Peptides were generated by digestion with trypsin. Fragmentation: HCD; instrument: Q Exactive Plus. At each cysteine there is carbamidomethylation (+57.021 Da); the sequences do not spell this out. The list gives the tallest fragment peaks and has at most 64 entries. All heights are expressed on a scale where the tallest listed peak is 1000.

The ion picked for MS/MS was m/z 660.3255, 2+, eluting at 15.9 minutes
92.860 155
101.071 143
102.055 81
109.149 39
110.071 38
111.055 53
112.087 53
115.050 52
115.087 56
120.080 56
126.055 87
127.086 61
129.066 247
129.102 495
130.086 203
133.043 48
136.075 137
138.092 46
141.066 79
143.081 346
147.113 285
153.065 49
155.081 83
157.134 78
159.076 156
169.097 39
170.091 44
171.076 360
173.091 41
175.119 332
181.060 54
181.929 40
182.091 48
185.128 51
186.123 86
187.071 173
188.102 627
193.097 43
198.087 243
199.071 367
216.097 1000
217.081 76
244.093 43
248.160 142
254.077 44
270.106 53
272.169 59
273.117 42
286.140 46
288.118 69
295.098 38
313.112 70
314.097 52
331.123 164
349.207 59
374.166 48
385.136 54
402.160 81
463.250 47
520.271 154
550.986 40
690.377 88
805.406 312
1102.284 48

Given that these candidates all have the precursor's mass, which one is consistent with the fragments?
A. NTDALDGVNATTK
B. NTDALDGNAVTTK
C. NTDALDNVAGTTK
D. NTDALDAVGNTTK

(D)
Totals of matched b and y ions: 8 for A, 8 for B, 8 for C and 10 for D.

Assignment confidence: almost certain
Fragment matches: 129.102 y1-H2O, 130.086 y1-NH3, 147.113 y1, 157.134 internal-AL-CO, 159.076 internal-DA-CO, 185.128 internal-AL, 187.071 internal-DA, 188.102 a2, 198.087 b2-H2O, 199.071 b2-NH3, 216.097 b2, 217.081 internal-TD, 248.160 y2, 270.106 internal-TDA-H2O, 273.117 internal-GNT, 286.140 internal-DAV, 288.118 internal-TDA, 313.112 b3-H2O, 314.097 b3-NH3, 331.123 b3, 349.207 y3, 374.166 a4, 385.136 b4-NH3, 402.160 b4, 463.250 y4, 520.271 y5, 690.377 y7, 805.406 y8